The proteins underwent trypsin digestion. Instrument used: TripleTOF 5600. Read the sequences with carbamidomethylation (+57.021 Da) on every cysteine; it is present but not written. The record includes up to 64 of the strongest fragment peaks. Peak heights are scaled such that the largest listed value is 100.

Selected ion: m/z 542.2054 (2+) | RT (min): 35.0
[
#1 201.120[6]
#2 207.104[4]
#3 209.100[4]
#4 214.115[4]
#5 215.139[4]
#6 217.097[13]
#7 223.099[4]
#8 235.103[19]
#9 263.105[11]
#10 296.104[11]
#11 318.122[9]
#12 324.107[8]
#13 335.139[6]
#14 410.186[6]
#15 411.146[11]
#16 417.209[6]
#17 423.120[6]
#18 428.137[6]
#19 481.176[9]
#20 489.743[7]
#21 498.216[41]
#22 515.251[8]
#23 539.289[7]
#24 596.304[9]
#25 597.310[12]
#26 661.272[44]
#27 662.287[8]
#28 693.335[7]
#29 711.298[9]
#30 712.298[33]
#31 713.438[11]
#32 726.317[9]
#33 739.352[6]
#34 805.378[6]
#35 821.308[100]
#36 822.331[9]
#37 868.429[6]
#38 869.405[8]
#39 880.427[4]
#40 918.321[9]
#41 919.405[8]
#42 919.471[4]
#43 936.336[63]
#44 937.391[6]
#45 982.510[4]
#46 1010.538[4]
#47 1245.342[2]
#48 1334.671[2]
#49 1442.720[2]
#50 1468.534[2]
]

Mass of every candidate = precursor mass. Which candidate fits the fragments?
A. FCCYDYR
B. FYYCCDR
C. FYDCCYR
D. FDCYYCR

Candidate D: FDCYYCR.

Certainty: 99%
Matched peaks:
a2: 235.103
b2: 263.105
y2-17: 318.122
y3: 498.216
y4: 661.272
y5: 821.308
y6-18: 918.321
y6: 936.336